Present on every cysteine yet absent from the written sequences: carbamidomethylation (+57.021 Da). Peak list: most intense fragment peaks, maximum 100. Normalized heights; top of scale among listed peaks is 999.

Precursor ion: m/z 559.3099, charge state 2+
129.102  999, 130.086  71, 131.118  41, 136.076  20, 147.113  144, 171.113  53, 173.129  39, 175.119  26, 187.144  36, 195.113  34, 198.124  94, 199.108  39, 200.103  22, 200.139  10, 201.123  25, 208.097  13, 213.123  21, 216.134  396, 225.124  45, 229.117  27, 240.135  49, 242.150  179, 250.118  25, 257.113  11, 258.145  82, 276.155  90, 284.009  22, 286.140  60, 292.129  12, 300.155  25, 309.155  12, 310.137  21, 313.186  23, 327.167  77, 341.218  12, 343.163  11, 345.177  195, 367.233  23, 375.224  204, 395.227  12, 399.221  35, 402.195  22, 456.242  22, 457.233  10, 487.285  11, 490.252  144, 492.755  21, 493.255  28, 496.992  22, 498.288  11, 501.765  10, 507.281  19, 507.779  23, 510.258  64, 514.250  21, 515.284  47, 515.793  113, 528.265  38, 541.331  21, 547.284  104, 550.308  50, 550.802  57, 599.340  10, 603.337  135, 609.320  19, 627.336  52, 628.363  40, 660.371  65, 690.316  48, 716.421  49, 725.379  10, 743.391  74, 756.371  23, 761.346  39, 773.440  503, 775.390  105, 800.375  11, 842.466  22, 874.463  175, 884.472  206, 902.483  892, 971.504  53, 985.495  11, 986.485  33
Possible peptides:
* SKEGLLDVEK	very high
Calculated mass: 1116.6027 Da | Precursor mass error: +2.3 ppm | Intensity explained: 74% | Taxon: Homo sapiens | Neutral mass: 1116.605 Da
Annotated peaks:
y1-H2O 129.102
y1-NH3 130.086
y1 147.113
int. GL 171.113
b2-H2O 198.124
b2-NH3 199.108
int. LD-CO 201.123
b2 216.134
int. LD 229.117
b5^2 258.145
y2 276.155
int. EGL 300.155
b3-H2O 327.167
b3 345.177
y3 375.224
int. GLLD 399.221
b4 402.195
int. LDVE 457.233
a5 487.285
y4 490.252
y9-NH3^2 507.281
y9-NH3^2 iso1 507.779
b5 515.284
y9^2 515.793
prec-H2O^2 550.308
y5 603.337
b6 628.363
y6 716.421
b7-H2O 725.379
b7 743.391
y7 773.440
b8 842.466
y8-H2O 884.472
y8 902.483
b9 971.504

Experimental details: Taxon: Homo sapiens. Protease: trypsin. Spectra were acquired by HCD fragmentation.